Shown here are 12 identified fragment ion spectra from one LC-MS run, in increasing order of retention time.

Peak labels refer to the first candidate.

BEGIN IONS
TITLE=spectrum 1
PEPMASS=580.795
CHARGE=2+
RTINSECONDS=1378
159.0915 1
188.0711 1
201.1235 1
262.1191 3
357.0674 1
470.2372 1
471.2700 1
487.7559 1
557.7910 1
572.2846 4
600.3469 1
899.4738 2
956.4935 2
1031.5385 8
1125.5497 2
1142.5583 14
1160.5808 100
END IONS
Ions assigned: imm(W) (159.0915), a2 (201.1235), y2 (262.1191), b9-NH3(2+) (470.2372), precursor-NH3(2+) (572.2846), b5 (600.3469), b8 (899.4738), b9 (956.4935), y9 (1031.5385), precursor (1160.5808)
Assignment: EVRSKNGQGW - good, 90%
Chemical formula: C49H77N17O16; Explained intensity: 85%; Taxon: Homo sapiens

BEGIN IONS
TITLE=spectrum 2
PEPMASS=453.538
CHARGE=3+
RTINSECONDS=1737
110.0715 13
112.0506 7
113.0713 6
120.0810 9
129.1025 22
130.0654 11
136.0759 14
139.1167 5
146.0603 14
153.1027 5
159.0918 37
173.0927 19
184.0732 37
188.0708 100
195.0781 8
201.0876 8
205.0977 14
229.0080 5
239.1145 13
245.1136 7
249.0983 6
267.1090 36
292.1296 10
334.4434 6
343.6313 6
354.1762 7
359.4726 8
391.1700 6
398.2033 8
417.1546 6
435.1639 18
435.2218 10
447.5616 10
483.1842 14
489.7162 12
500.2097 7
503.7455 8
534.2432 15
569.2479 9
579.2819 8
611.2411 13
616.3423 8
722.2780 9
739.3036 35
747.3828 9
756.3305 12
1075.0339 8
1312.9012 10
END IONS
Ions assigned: imm(H) (110.0715), imm(W) (159.0918), y1 (205.0977), a2 (239.1145), b2-H2O (249.0983), b2 (267.1090), y2 (292.1296), b4 (483.1842), b8-H2O(2+) (489.7162), b9(2+) (534.2432), b10-NH3(2+) (569.2479), b5 (611.2411), b6-NH3 (722.2780), b6 (739.3036)
Assignment: HESEQQKEASW - firm, 99%
Chemical formula: C57H83N17O22; Explained intensity: 35%; Taxon: Homo sapiens

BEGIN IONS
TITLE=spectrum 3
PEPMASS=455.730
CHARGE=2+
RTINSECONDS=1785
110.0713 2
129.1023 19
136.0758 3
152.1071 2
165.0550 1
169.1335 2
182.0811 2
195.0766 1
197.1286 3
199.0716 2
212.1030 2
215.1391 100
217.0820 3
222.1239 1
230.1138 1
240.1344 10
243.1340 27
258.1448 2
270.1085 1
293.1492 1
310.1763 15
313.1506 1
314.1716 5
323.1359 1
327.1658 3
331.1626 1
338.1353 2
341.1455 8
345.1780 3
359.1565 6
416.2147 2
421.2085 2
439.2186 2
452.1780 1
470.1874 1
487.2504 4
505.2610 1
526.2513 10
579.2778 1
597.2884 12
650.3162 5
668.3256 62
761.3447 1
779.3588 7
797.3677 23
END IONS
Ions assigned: imm(Y) (136.0758), y1 (182.0811), int(SE-H2O) (199.0716), int(AAS-H2O) (212.1030), a2 (215.1391), int(SE) (217.0820), int(AAS) (230.1138), int(EK-H2O) (240.1344), b2 (243.1340), int(EK) (258.1448), y2-NH3 (293.1492), y2 (310.1763), b3 (314.1716), int(SEK-H2O) (327.1658), int(SEK) (345.1780), int(EAAS) (359.1565), int(ASEK) (416.2147), y3-H2O (421.2085), y3 (439.2186), y4 (526.2513), y5-H2O (579.2778), y5 (597.2884), y6-H2O (650.3162), y6 (668.3256), y7-H2O (779.3588), y7 (797.3677)
Assignment: LEAASEKY - firm, 99%
Chemical formula: C40H63N9O15; Explained intensity: 85%; Taxon: Homo sapiens

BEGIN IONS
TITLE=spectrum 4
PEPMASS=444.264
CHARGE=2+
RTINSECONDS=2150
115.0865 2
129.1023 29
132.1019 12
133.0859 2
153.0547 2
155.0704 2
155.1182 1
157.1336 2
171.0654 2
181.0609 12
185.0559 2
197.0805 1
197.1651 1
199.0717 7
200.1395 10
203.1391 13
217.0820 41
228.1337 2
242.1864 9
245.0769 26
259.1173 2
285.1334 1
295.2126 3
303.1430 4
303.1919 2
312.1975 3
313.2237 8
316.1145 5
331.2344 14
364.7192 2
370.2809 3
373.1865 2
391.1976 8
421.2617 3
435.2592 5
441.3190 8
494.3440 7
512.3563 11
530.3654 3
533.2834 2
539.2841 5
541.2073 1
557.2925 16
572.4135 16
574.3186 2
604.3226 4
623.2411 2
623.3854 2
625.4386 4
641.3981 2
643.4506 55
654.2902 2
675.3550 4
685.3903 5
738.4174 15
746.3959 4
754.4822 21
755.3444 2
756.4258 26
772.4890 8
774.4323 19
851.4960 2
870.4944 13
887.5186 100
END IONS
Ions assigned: y1 (132.1019), int(AK) (200.1395), y2 (203.1391), a2 (217.0820), int(KI) (242.1864), b2 (245.0769), y3-H2O (313.2237), b3 (316.1145), y3 (331.2344), int(KIK) (370.2809), precursor-H2O(2+) (435.2592), int(AKIK) (441.3190), b5-H2O (539.2841), b5 (557.2925), y5 (572.4135), y6 (643.4506), b6 (685.3903), b7-H2O (738.4174), y7-H2O (754.4822), b7 (756.4258), y7 (772.4890), precursor (887.5186)
Assignment: DEAKIKAL - firm, 99%
Chemical formula: C39H70N10O13; Explained intensity: 69%

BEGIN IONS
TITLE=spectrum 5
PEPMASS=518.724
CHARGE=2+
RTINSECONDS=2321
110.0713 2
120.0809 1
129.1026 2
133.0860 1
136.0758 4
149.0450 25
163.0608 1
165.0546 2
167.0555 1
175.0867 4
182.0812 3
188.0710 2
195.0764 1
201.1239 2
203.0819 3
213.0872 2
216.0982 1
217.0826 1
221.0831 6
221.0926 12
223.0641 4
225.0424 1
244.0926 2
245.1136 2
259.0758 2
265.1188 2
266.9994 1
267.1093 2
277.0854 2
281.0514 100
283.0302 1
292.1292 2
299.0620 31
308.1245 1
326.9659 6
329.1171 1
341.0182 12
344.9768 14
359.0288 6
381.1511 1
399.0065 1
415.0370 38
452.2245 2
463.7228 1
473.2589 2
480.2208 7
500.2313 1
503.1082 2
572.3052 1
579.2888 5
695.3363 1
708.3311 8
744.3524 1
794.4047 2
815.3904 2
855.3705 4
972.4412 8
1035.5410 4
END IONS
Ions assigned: imm(H) (110.0713), imm(Y) (136.0758), y1 (182.0812), y2-CH4SO (265.1188), b2 (267.1093), y2 (329.1171), b3 (381.1511), a4 (452.2245), b4 (480.2208), b5 (579.2888), b6 (708.3311), b7 (855.3705)
Assignment: HENVVEM[Oxidation]Y - good, 90%
Chemical formula: C44H65N11O16S; Explained intensity: 12%; Taxon: Homo sapiens

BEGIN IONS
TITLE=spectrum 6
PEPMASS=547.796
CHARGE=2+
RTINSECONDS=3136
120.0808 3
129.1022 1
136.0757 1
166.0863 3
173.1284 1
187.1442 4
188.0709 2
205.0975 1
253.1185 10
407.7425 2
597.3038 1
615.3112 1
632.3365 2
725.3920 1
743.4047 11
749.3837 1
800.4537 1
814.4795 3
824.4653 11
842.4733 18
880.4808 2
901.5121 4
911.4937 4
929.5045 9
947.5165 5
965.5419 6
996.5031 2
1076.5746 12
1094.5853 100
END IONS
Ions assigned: imm(F) (120.0808), y1 (166.0863), y2 (253.1185), b5-H2O (597.3038), b5 (615.3112), b6-H2O (725.3920), b6 (743.4047), a7 (814.4795), b7-H2O (824.4653), b7 (842.4733), a8 (901.5121), b8-H2O (911.4937), b8 (929.5045), y8 (965.5419), precursor (1094.5853)
Assignment: EERLSKVSF - firm, 99%
Chemical formula: C48H79N13O16; Explained intensity: 83%; Taxon: Homo sapiens

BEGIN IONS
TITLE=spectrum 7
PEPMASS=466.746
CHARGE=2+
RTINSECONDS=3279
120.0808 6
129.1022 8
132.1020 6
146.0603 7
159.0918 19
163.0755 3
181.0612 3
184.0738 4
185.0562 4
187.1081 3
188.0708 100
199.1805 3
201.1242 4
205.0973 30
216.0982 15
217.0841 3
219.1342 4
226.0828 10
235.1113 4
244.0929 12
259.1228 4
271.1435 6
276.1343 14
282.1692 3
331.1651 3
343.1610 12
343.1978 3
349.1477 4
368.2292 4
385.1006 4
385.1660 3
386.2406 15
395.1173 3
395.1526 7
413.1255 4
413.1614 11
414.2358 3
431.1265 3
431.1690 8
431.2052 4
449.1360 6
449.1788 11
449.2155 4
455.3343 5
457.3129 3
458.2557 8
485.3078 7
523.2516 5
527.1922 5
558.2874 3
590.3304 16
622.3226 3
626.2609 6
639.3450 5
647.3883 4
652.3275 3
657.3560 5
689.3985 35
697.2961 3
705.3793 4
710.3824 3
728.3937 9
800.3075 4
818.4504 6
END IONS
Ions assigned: imm(W) (159.0918), y1 (205.0973), a2 (216.0982), b2-H2O (226.0828), b2 (244.0929), y2 (276.1343), b3 (343.1610), int(KSVA) (386.2406), b5 (558.2874), y5 (590.3304), b6-H2O (639.3450), b6 (657.3560), y6 (689.3985), b7-H2O (710.3824), b7 (728.3937)
Assignment: NEVKSVAW - firm, 99%
Chemical formula: C42H65N11O13; Explained intensity: 38%; Taxon: Homo sapiens

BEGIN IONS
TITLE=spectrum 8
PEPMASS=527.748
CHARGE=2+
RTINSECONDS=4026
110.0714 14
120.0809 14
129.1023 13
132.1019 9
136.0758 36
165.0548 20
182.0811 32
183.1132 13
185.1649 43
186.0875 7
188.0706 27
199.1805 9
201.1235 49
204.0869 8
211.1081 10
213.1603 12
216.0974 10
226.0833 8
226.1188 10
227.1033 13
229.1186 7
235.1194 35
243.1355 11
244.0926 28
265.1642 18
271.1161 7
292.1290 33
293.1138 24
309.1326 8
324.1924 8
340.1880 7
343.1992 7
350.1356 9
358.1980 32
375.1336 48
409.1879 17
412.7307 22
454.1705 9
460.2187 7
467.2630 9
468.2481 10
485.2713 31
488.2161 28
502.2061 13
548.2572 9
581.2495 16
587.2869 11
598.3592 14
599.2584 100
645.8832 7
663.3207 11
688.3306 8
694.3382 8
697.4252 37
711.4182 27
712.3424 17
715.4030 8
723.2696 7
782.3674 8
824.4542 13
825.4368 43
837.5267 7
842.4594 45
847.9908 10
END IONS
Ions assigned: imm(Y) (136.0758), y1 (182.0811), a2 (216.0974), b2-H2O (226.0833), b2 (244.0926), y2-H2O (292.1290), y2-NH3 (293.1138), y3-NH3 (350.1356), b3 (375.1336), a4 (460.2187), b4 (488.2161), b5 (587.2869), b6 (688.3306)
Assignment: NEMIVTGQY - firm, 99%
Chemical formula: C45H71N11O16S; Explained intensity: 24%; Taxon: Homo sapiens

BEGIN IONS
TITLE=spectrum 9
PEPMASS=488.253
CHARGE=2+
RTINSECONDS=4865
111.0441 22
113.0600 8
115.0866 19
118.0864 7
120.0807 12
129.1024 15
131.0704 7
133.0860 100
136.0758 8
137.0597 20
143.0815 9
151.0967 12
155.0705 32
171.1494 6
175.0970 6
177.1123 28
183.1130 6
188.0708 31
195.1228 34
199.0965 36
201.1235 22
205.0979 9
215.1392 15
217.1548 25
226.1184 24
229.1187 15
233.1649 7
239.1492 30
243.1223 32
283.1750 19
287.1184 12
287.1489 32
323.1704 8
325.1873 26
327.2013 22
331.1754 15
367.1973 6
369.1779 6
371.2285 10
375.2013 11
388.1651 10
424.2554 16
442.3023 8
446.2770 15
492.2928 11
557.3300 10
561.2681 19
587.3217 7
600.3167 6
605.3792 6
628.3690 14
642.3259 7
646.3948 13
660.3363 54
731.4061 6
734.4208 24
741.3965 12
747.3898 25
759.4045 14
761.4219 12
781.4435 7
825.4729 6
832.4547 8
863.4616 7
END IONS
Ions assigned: imm(F) (120.0807), a2 (201.1235), b2 (229.1187), y2 (287.1184), y3 (388.1651), y5 (600.3167), y6 (747.3898)
Assignment: VEFIVTHM - good, 90%
Chemical formula: C45H70N10O12S; Explained intensity: 9%; Taxon: Homo sapiens
Likely co-fragmented peptide: AAADSIKIW, charge 2, m/z 487.77; its peaks: b2 (143.0815), y1 (205.0979), y3 (446.2770), y5 (646.3948), y6 (761.4219), y7 (832.4547)

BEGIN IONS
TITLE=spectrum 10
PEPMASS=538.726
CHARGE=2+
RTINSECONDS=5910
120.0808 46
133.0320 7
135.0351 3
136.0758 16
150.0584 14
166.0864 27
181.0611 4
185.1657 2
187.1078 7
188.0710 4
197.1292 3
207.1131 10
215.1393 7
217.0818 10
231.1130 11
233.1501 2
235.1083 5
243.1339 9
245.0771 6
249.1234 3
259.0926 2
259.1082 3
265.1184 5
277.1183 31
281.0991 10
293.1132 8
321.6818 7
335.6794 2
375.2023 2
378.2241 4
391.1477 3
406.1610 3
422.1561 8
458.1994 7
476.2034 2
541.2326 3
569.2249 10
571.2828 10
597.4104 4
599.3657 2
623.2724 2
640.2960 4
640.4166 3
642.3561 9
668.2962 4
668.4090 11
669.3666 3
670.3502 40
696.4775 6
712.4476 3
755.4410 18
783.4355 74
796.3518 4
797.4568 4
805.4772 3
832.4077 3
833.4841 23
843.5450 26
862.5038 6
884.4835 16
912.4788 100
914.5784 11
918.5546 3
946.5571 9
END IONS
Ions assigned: imm(F) (120.0808), imm(Y) (136.0758), y1 (150.0584), a2 (265.1184), y2 (281.0991), b2 (293.1132), y3-H2O (391.1477), b3 (422.1561), a4 (541.2326), b4 (569.2249), a5 (640.2960), b5 (668.2962), b6 (796.3518)
Assignment: YEEFVQMM - firm, 99%
Chemical formula: C48H69N9O15S2; Explained intensity: 19%; Taxon: Homo sapiens
Likely co-fragmented peptide: YAFVRPVIL, charge 2, m/z 539.33; its peaks: b2 (235.1083), y5 (597.4104), y6 (696.4775), y7 (843.5450), y8 (914.5784), b8 (946.5571)

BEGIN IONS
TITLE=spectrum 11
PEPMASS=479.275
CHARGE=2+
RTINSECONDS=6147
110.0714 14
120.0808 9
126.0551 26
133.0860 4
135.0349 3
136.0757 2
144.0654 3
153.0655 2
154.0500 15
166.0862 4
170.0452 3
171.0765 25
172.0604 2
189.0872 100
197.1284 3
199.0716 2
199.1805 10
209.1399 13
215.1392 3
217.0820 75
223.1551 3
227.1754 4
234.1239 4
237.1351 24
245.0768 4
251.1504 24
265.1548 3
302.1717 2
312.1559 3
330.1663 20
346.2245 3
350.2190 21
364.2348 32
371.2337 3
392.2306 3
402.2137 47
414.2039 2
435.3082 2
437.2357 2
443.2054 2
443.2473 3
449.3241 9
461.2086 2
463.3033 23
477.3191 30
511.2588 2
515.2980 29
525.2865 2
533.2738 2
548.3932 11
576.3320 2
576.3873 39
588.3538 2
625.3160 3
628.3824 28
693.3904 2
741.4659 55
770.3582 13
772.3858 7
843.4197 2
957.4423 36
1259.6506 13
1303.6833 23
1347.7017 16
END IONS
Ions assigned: imm(H) (110.0714), imm(F) (120.0808), y1 (166.0862), a2 (189.0872), b2-H2O (199.0716), int(LL-CO) (199.1805), int(HV-CO) (209.1399), b2 (217.0820), int(IH-CO) (223.1551), int(LL) (227.1754), int(HV) (237.1351), int(IH) (251.1504), y2 (265.1548), a3 (302.1717), b3-H2O (312.1559), b3 (330.1663), int(IHV) (350.2190), int(LIH) (364.2348), y6(2+) (371.2337), y3 (402.2137), b4 (443.2473), int(LIHV) (463.3033), int(LLIH) (477.3191), y4 (515.2980), y5 (628.3824), b6 (693.3904), y6 (741.4659)
Assignment: SELLIHVF - good, 95%
Chemical formula: C46H72N10O12; Explained intensity: 66%; Taxon: Homo sapiens

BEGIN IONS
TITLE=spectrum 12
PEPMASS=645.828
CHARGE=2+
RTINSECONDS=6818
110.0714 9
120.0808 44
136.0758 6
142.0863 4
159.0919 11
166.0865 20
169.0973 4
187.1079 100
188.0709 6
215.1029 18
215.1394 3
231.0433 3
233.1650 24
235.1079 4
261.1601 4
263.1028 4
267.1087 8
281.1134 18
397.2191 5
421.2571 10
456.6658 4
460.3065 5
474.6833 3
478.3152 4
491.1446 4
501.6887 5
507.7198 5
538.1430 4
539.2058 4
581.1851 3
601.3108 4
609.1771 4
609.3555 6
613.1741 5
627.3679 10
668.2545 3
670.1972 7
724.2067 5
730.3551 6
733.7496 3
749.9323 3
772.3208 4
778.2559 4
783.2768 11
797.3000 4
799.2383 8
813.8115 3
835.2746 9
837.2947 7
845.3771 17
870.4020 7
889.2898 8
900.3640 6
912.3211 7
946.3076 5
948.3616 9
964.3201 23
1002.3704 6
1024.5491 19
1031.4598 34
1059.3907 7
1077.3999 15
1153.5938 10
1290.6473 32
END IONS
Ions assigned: imm(H) (110.0714), imm(F) (120.0808), y1 (166.0865), b2 (267.1087), y3 (421.2571), b7 (870.4020), y8 (1024.5491), y9 (1153.5938), precursor (1290.6473)
Assignment: HEFDLLDVRF - good, 90%
Chemical formula: C60H87N15O17; Explained intensity: 24%; Taxon: Homo sapiens

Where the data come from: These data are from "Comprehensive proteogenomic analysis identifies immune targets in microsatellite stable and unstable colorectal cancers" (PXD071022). Taxon: Homo sapiens. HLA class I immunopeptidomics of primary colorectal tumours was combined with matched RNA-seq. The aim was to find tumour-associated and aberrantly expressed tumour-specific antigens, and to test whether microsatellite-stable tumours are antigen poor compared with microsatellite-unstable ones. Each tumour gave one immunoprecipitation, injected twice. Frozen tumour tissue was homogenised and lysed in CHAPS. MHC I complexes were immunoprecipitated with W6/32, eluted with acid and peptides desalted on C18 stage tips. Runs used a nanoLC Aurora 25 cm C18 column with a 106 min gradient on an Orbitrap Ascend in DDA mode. Sample conditions: material: primary tumor tissue (large intestine); clinical group: colorectal adenocarcinoma; extract: HLA class I peptides (W6/32 immunoprecipitation). Digestion: none; peptides measured without protease treatment. The measurements were made on Orbitrap Ascend.